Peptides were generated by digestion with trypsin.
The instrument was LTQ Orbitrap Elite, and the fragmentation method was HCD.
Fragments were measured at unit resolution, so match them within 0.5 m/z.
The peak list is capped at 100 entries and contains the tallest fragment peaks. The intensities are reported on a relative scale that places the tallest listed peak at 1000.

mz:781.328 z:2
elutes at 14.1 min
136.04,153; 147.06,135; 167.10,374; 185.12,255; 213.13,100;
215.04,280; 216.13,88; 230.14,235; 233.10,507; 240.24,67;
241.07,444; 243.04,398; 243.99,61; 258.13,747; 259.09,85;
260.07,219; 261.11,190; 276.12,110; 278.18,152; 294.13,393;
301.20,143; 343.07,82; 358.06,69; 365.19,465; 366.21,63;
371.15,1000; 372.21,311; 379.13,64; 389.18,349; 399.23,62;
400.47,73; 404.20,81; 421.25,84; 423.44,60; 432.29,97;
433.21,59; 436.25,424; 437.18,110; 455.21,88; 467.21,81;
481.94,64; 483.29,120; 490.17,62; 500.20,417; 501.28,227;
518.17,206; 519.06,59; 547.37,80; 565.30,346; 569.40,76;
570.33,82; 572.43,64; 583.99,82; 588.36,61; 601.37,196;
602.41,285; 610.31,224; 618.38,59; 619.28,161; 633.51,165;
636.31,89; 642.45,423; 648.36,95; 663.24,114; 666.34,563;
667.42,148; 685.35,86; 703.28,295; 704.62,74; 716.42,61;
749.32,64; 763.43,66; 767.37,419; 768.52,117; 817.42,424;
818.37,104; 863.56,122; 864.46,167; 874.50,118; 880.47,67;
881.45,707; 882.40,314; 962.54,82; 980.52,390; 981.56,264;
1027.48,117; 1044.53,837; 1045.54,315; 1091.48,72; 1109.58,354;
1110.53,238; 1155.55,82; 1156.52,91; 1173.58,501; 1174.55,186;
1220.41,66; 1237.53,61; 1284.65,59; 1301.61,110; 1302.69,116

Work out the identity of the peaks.
147.06,y1 +K
294.13,y2 +M(ox)
365.19,y3 +A
436.25,y4 +A
565.30,y5 +E
666.34,y6 +T
767.37,y7 +T
881.45,y8 +N
1044.53,y9 +Y
1173.58,y10 +E
1301.61,y11 +Q
261.11,b2 +EM
389.18,b3 +Q
518.17,b4 +E
276.12,y2-H2O
547.37,y5-H2O
648.36,y6-H2O
749.32,y7-H2O
1027.48,y9-NH3
1155.55,y10-H2O
1156.52,y10-NH3
1284.65,y11-NH3
243.04,b2-H2O
371.15,b3-H2O
500.20,b4-H2O
663.24,b5-H2O
233.10,a2
490.17,a4
136.04,immonium Y
366.21,y3 isotope
372.21,b3-H2O isotope
437.18,y4 isotope
519.06,b4 isotope
667.42,y6 isotope
768.52,y7 isotope
882.40,y8 isotope
1045.54,y9 isotope
1174.55,y10 isotope

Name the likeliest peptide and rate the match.
EMQEYNTTEAAM(ox)K
Confidence: firm, 99%